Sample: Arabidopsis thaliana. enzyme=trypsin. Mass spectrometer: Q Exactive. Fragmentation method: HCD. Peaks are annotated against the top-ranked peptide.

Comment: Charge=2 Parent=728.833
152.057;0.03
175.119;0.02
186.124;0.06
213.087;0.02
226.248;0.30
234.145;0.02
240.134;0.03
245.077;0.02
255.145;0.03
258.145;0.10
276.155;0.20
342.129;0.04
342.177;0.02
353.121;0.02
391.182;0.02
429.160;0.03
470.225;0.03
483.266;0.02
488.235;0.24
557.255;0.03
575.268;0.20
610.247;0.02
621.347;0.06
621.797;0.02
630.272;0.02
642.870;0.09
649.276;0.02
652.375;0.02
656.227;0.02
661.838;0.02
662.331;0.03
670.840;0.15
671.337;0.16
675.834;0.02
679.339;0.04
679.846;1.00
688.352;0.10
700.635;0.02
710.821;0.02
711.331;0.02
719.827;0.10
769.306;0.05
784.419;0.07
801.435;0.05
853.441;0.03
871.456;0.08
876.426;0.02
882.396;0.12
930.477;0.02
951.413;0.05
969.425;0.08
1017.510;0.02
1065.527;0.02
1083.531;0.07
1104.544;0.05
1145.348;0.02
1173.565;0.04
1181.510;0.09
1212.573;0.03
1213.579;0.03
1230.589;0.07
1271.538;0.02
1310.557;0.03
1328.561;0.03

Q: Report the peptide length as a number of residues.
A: The peptide has 13 residues.

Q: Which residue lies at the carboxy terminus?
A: Lysine (K).

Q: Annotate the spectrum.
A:
m/z 276.16: y2
m/z 391.18: y3
m/z 488.24: y4
m/z 575.27: y5
m/z 688.35: y6
m/z 801.44: y7
m/z 930.48: y8
m/z 1017.51: y9
m/z 1104.54: y10
m/z 1271.54: y11
m/z 1328.56: y12
m/z 186.12: b2
m/z 353.12: b3
m/z 656.23: b6
m/z 769.31: b7
m/z 882.40: b8
m/z 969.43: b9
m/z 1181.51: b11
m/z 1310.56: b12
m/z 258.15: y2-H2O
m/z 470.23: y4-H2O
m/z 557.26: y5-H2O
m/z 1173.57: y11-H3PO4
m/z 1230.59: y12-H3PO4
m/z 255.15: b3-H3PO4
m/z 342.18: b4-H3PO4
m/z 671.34: b7-H3PO4
m/z 784.42: b8-H3PO4
m/z 871.46: b9-H3PO4
m/z 951.41: b9-H2O
m/z 1083.53: b11-H3PO4
m/z 1212.57: b12-H3PO4
m/z 679.85: prec-H3PO4^2
m/z 719.83: prec-H2O^2
m/z 213.09: internal-PD
m/z 245.08: internal-DE
m/z 342.13: internal-PDE
m/z 429.16: internal-SPDE
m/z 1213.58: b12-H3PO4 iso1

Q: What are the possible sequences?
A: {"KGS(+79.97)SSEILSPDEK": 0.98}